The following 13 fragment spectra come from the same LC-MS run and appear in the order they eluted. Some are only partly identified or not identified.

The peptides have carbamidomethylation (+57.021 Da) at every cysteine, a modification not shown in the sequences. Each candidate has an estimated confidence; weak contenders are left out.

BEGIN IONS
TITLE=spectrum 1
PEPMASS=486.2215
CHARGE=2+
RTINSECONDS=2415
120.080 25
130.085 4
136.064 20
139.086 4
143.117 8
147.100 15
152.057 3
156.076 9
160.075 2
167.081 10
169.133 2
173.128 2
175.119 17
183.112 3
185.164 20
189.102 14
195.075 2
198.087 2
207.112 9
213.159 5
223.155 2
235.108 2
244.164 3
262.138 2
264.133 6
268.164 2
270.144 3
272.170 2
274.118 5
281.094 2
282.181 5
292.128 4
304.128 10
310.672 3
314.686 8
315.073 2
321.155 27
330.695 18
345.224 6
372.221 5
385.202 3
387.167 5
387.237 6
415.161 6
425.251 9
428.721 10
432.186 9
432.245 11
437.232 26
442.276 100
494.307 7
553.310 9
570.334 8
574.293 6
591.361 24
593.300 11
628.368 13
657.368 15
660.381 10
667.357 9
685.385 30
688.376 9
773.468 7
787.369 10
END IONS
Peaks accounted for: 175.119 y1 +R; 345.224 y3 +GL; 442.276 y4 +P; 570.334 y5 +Q; 657.368 y6 +S; 315.073 b2 +S(+79.97)F; 425.251 y4-NH3; 553.310 y5-NH3; 304.128 b3-H3PO4; 432.186 b4-H3PO4; 437.232 prec-H3PO4^2+; 268.164 internal PGL; 120.080 immonium F
Leading candidate: S(+79.97)FSQPGLR
Conf.: very high, 98%
Bond coverage: 5 of 7
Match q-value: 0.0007
Taxon: Homo sapiens

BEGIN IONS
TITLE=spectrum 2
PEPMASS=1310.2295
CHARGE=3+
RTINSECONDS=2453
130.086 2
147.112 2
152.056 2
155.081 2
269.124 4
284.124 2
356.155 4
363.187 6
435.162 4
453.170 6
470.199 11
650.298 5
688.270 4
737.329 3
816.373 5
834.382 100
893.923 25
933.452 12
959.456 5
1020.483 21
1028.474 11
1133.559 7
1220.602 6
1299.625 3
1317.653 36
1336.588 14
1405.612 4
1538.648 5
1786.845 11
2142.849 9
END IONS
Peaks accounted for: 147.112 y1 +K; 363.187 y3 +SE; 650.298 y6 +SAE; 737.329 y7 +S; 834.382 y8 +P; 933.452 y9 +V; 1020.483 y10 +S; 1133.559 y11 +L; 1220.602 y12 +S; 1317.653 y13 +P; 1786.845 y18; 893.923 y18^2+; 959.456 b9; 1336.588 b12 +S(+79.97)PI; 1538.648 b14 +SD; 2142.849 b20; 130.086 y1-NH3; 816.373 y8-H2O; 284.124 b3-H2O; 1028.474 b10-H3PO4; 1405.612 b13-H2O; 155.081 internal PG; 269.124 internal PGN; 356.155 internal PGNS; 470.199 internal PGNSN
Leading candidate: AETASQSQRS(+79.97)PISDNSGCDAPGNSNPSLSVPSSAESEK
Conf.: moderate, 75%

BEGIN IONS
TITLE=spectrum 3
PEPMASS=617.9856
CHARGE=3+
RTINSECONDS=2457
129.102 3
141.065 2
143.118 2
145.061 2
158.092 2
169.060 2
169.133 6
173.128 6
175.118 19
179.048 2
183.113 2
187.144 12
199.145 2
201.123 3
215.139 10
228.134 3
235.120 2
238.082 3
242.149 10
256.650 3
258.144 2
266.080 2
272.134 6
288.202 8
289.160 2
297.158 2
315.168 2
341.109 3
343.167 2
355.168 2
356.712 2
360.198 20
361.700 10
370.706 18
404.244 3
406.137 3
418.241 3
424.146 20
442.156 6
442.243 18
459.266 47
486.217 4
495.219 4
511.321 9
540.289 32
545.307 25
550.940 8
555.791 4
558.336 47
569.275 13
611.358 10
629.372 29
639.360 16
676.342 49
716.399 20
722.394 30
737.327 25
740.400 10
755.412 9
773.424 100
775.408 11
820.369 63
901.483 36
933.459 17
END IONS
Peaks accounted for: 175.118 y1 +R; 289.160 y2 +N; 360.198 y3 +A; 459.266 y4 +V; 558.336 y5 +V; 629.372 y6 +A; 716.399 y7 +S; 773.424 y8 +G; 901.483 y9 +Q; 737.327 b6; 158.092 y1-NH3; 272.134 y2-NH3; 442.243 y4-NH3; 755.412 y8-H2O; 355.168 b3-NH3; 540.289 b5-H3PO4; 639.360 b6-H3PO4; 740.400 b7-H3PO4; 820.369 b7-H2O; 370.706 b7-H3PO4^2+; 933.459 b8-H2O; 145.061 internal GS; 173.128 internal VT-CO; 183.113 internal VT-H2O; 187.144 internal TL-CO; 199.145 internal VV; 201.123 internal VT; 215.139 internal TL; 242.149 internal LQ; 258.144 internal SAV; 315.168 internal GSAV
Leading candidate: SRQS(+79.97)VVTLQGSAVVANR
Conf.: moderate, 70%
Other candidates: S(+79.97)RQSVVTLQGSAVVANR - very low, 25%
Taxon: Homo sapiens

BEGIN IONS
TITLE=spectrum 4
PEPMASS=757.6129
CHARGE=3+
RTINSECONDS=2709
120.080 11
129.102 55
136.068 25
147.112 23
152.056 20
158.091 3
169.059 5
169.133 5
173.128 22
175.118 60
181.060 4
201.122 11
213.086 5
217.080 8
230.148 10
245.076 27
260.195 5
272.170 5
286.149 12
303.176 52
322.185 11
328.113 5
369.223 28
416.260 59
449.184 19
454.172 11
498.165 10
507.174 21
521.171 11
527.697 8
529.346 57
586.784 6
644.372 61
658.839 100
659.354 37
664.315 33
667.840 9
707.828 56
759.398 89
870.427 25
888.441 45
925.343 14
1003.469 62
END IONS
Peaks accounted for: 175.118 y1 +R; 303.176 y2 +Q; 416.260 y3 +L; 529.346 y4 +L; 644.372 y5 +D; 759.398 y6 +D; 888.441 y7 +E; 1003.469 y8 +D; 230.148 b2 +KT; 158.091 y1-NH3; 286.149 y2-NH3; 870.427 y7-H2O; 521.171 b9-H3PO4^2+; 217.080 internal DE-CO; 245.076 internal DE
Leading candidate: KTS(+79.97)SDDES(+79.97)EEDEDDLLQR
Conf.: very low, 30%
Other candidates: KTSS(+79.97)DDES(+79.97)EEDEDDLLQR - very low, 30%; KTS(+79.97)S(+79.97)DDESEEDEDDLLQR - very low, 25%
Taxon: Homo sapiens

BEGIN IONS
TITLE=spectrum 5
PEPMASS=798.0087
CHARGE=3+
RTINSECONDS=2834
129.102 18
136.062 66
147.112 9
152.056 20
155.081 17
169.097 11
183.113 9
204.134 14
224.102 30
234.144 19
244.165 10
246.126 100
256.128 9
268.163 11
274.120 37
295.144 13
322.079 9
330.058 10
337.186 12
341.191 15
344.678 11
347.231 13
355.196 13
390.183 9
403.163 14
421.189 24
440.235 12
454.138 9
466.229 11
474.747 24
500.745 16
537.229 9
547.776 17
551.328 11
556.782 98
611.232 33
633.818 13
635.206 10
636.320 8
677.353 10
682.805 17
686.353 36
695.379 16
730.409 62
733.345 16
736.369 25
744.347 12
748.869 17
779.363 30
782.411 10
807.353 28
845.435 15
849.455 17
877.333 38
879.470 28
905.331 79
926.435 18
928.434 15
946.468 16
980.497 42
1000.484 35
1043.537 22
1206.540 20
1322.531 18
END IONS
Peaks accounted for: 147.112 y1 +K; 204.134 y2 +G; 341.191 y3 +H; 551.328 y5 +PL; 695.379 y7 +GS; 782.411 y8 +S; 879.470 y9 +P; 440.235 y9^2+; 744.347 y15^2+; 905.331 b8; 129.102 y1-H2O; 474.747 y10-H3PO4^2+; 611.232 b6-H3PO4; 807.353 b8-H3PO4; 877.333 a8; 268.163 internal PGL; 355.196 internal PGLS
Leading candidate: (-17.03)-QGGRCS(+79.97)PVPGLSSS(+79.97)PSGSPLHGK
Conf.: moderate, 80%
Other candidates: (-17.03)-QGGRCS(+79.97)PVPGLS(+79.97)SSPSGSPLHGK - very low, 5%
Taxon: Homo sapiens

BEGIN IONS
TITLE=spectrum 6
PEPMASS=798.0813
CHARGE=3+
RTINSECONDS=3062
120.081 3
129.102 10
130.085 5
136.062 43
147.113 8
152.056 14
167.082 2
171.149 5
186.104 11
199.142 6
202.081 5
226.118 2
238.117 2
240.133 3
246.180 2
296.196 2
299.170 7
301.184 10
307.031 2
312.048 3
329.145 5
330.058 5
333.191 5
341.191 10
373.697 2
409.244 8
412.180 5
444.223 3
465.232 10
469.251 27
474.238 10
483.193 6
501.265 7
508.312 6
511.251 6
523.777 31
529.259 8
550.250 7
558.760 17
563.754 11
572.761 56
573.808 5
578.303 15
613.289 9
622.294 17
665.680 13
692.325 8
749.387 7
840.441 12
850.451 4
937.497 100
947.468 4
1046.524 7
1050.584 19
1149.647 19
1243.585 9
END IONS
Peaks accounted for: 147.113 y1 +K; 246.180 y2 +V; 409.244 y3 +Y; 508.312 y4 +V; 840.441 y8; 937.497 y9 +P; 469.251 y9^2+; 1050.584 y10 +L; 1149.647 y11 +V; 341.191 b3 +SPR; 572.761 b11^2+; 1243.585 b12 +V; 622.294 b12^2+; 129.102 y1-H2O; 130.085 y1-NH3; 167.082 b2-H2O; 578.303 b6-H3PO4; 373.697 b8-H3PO4^2+; 947.468 b10-H3PO4; 474.238 b10-H3PO4^2+; 523.777 b11-H3PO4^2+; 563.754 b11-H2O^2+; 613.289 b12-H2O^2+; 171.149 internal VV-CO; 199.142 internal VV; 202.081 internal SN; 329.145 internal PSGS; 529.259 internal PSGSTV
Leading candidate: SPRPAS(+79.97)PASNVVVLPSGSTVYVK
Conf.: moderate, 75%
Other candidates: S(+79.97)PRPASPASNVVVLPSGSTVYVK - very low, 15%; SPRPASPAS(+79.97)NVVVLPSGSTVYVK - very low, 10%
Taxon: Homo sapiens

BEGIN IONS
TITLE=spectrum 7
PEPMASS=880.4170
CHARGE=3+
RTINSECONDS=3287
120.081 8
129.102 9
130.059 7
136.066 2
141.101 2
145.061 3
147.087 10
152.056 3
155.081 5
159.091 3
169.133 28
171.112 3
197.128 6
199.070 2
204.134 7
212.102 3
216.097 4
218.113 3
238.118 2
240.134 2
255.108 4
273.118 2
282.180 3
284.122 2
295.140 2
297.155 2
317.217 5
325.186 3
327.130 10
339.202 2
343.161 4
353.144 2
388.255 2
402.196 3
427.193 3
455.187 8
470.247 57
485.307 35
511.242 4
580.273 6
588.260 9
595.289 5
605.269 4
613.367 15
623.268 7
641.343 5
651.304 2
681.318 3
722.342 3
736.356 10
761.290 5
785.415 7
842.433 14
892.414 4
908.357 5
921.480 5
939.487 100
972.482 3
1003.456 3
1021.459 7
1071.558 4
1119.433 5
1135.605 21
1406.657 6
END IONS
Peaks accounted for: 204.134 y2 +GK; 317.217 y3 +L; 388.255 y4 +A; 485.307 y5 +P; 613.367 y7 +GA; 785.415 y9 +GD; 842.433 y10 +G; 939.487 y11 +P; 470.247 y11^2+; 1135.605 y13 +PV; 343.161 b4; 1119.433 b11; 129.102 y1-H2O; 921.480 y11-H2O; 580.273 b7-H3PO4; 892.414 b10-H3PO4; 1021.459 b11-H3PO4; 1406.657 b15-H3PO4; 145.061 a2; 155.081 internal GP; 169.133 internal PV-CO; 171.112 internal LG; 197.128 internal PV; 212.102 internal PGG; 216.097 internal SQ; 240.134 internal APA; 255.108 internal GSQ-H2O; 273.118 internal GSQ; 282.180 internal PAL; 297.155 internal GAPA; 325.186 internal QPV; 327.130 internal PGGD; 339.202 internal LGPA; 455.187 internal PGGDGA
Leading candidate: GDLGPAS(+79.97)PSQELGSQPVPGGDGAPALGK
Conf.: moderate, 75%
Other candidates: GDLGPASPS(+79.97)QELGSQPVPGGDGAPALGK - very low, 20%
Taxon: Homo sapiens

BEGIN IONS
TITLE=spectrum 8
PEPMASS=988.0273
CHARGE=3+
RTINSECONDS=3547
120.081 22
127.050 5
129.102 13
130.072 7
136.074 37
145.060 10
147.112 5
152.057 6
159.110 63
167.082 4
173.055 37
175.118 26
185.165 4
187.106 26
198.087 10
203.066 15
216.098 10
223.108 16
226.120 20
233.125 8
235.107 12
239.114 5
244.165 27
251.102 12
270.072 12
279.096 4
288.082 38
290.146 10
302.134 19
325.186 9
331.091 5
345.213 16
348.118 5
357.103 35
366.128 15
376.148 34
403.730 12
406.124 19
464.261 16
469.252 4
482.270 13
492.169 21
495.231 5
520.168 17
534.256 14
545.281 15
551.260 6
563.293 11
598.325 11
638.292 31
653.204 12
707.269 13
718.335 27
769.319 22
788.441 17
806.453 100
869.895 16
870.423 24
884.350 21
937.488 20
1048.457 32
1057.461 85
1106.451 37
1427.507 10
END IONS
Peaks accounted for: 147.112 y1 +K; 244.165 y2 +P; 345.213 y3 +T; 482.270 y4 +H; 806.453 y7 +PQV; 403.730 y7^2+; 937.488 y8 +M; 469.252 y8^2+; 173.055 b2 +DG; 288.082 b3 +D; 653.204 b6 +SYD; 129.102 y1-H2O; 464.261 y4-H2O; 233.125 y4-NH3^2+; 788.441 y7-H2O; 1106.451 y18-H3PO4^2+; 270.072 b3-H2O; 357.103 b4-H2O; 520.168 b5-H2O; 145.060 a2; 203.066 internal DS; 223.108 internal SY-CO; 226.120 internal PQ; 239.114 internal HT; 251.102 internal SY; 279.096 internal YD; 325.186 internal PQV; 348.118 internal DSY-H2O; 366.128 internal DSY; 376.148 internal YDP; 563.293 internal PQVHT; 120.081 immonium F; 136.074 immonium Y
Leading candidate: DGDSYDPY(+79.97)DFS(+79.97)DTEEEMPQVHTPK
Conf.: very low, 35%
Other candidates: DGDSYDPYDFS(+79.97)DT(+79.97)EEEMPQVHTPK - very low, 30%; DGDSYDPY(+79.97)DFSDT(+79.97)EEEMPQVHTPK - very low, 25%
Taxon: Homo sapiens

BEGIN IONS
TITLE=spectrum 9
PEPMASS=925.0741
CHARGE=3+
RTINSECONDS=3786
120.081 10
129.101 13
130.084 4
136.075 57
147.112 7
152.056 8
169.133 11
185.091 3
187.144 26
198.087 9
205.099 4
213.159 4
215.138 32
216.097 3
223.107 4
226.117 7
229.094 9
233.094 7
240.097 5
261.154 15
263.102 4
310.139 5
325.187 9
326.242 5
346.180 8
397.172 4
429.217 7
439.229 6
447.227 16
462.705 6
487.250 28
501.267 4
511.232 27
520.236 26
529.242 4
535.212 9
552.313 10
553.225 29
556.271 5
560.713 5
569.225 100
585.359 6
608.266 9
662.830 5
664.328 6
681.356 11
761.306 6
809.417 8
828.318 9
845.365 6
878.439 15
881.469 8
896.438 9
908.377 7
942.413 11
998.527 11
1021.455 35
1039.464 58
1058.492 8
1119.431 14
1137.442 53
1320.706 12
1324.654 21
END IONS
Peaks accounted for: 147.112 y1 +K; 261.154 y2 +N; 487.250 y4 +PE; 828.318 y7 +SSS(+79.97); 1137.442 y10 +PPD; 569.225 y10^2+; 215.138 b2 +TL; 346.180 b3 +M; 447.227 b4 +T; 998.527 b9; 129.101 y1-H2O; 130.084 y1-NH3; 556.271 y5-H3PO4; 845.365 y8-H3PO4; 942.413 y9-H3PO4; 1039.464 y10-H3PO4; 1119.431 y10-H2O; 520.236 y10-H3PO4^2+; 560.713 y10-NH3^2+; 429.217 b4-H2O; 1324.654 b12-H2O; 187.144 a2; 198.087 internal QS-H2O; 205.099 internal MT-CO; 216.097 internal QS; 233.094 internal MT; 310.139 internal PPD; 325.187 internal PVQ; 397.172 internal PPDS; 439.229 internal PVQN; 552.313 internal PVQNL; 681.356 internal PVQNLE; 136.075 immonium Y
Leading candidate: TLMTPVQNLEQSYMPPDSSS(+79.97)PENK
Conf.: high, 90%
Bond coverage: 9 of 23
Taxon: Homo sapiens

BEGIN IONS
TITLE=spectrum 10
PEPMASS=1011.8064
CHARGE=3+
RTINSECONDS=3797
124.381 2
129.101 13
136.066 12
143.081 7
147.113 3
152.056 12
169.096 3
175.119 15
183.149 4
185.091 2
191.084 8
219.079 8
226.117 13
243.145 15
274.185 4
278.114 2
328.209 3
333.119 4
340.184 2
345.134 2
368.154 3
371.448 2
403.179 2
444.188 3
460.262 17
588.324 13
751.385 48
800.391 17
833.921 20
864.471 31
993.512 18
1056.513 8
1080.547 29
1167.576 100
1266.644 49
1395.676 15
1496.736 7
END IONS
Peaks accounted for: 175.119 y1 +R; 274.185 y2 +V; 460.262 y3 +W; 588.324 y4 +Q; 751.385 y5 +Y; 864.471 y6 +I; 993.512 y7 +E; 1080.547 y8 +S; 1167.576 y9 +S; 1266.644 y10 +V; 1395.676 y11 +E; 1496.736 y12 +T; 219.079 b2 +SM; 333.119 b3 +N; 800.391 b7; 1056.513 b9 +QQ; 444.188 b4-NH3; 191.084 a2; 243.145 internal NK; 340.184 internal PLE; 403.179 internal EVSS
Leading candidate: SMNKPLEQQVS(+79.97)TNTEVSSEIYQWVR
Conf.: moderate, 80%
Other candidates: SMNKPLEQQVST(+79.97)NTEVSSEIYQWVR - very low, 20%
Taxon: Homo sapiens

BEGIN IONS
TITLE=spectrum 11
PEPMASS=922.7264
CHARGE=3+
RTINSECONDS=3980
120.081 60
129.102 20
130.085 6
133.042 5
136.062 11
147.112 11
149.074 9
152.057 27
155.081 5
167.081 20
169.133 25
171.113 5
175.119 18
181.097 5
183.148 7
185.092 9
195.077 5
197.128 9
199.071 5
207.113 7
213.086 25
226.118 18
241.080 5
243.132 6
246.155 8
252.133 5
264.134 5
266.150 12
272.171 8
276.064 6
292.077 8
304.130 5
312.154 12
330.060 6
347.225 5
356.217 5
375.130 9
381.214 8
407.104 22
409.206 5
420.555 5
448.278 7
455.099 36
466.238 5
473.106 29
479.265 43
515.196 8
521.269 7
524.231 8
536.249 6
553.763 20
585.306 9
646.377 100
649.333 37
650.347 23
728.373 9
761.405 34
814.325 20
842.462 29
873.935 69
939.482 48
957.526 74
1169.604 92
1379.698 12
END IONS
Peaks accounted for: 147.112 y1 +K; 347.225 y3 +VT; 448.278 y4 +T; 646.377 y6 +PT; 761.405 y7 +D; 957.526 y9 +PV; 479.265 y9^2+; 1169.604 y11 +PD; 585.306 y11^2+; 129.102 y1-H2O; 130.085 y1-NH3; 842.462 y8-H2O; 312.154 internal DPV; 409.206 internal PDPV; 524.231 internal PDPVD; 120.081 immonium F
Leading candidate: QFDEES(+79.97)LESFSSMPDPVDPTTVTK
Conf.: low, 50%
Other candidates: QFDEESLES(+79.97)FSSMPDPVDPTTVTK - very low, 15%; QFDEESLESFS(+79.97)SMPDPVDPTTVTK - very low, 15%; QFDEESLESFSS(+79.97)MPDPVDPTTVTK - very low, 10%
Taxon: Homo sapiens

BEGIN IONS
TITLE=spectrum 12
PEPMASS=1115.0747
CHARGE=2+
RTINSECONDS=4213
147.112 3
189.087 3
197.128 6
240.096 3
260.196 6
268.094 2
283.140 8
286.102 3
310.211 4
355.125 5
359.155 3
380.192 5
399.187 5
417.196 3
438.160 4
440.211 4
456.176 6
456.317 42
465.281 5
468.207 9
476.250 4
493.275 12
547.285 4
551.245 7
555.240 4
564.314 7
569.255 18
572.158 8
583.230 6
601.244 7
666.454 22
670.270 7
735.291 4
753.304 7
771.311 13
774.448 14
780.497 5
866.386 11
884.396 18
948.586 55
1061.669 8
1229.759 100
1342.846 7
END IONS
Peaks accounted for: 147.112 y1 +K; 260.196 y2 +I; 456.317 y4 +PV; 666.454 y6 +PI; 780.497 y7 +N; 948.586 y9 +PA; 1061.669 y10 +L; 1229.759 y12 +PA; 1342.846 y13 +I; 189.087 b2 +TS; 572.158 b5 +S(+79.97)TD; 359.155 b4-H3PO4; 197.128 internal PV; 283.140 internal PAN; 310.211 internal IPV; 380.192 internal PANP; 417.196 internal TDLS; 493.275 internal PANPI; 564.314 internal PALPAN
Leading candidate: TSS(+79.97)TDLSDIPALPANPIPVIK
Conf.: low, 50%
Other candidates: TSST(+79.97)DLSDIPALPANPIPVIK - very low, 35%; TSSTDLS(+79.97)DIPALPANPIPVIK - very low, 10%
Taxon: Homo sapiens

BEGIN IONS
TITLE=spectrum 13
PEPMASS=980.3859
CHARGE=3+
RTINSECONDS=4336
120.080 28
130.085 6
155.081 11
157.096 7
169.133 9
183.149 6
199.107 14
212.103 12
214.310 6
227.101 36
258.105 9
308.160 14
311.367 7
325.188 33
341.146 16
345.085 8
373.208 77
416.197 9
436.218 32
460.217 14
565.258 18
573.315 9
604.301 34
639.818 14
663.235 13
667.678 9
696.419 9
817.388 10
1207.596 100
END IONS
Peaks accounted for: 373.208 y3 +PEK; 1207.596 y10; 604.301 y10^2+; 639.818 y11^2+ +A; 663.235 b5; 130.085 y1-NH3; 308.160 b3-H3PO4; 436.218 b4-H3PO4; 565.258 b5-H3PO4; 199.107 internal PE-CO; 227.101 internal PE; 258.105 internal QE; 341.146 internal PEN; 120.080 immonium F
Leading candidate: (-17.03)-QIT(+79.97)QEEDDS(+79.97)DEEVAPENFFSLPEK
Conf.: high, 90%
Bond coverage: 4 of 23
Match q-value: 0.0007
Taxon: Homo sapiens

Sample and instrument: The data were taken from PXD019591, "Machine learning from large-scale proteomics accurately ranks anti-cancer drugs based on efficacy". The biological material was derived from Homo sapiens. Recorded for this sample: material: cancer cell line. Protease for the digest: trypsin. MS instrument: Q Exactive Plus.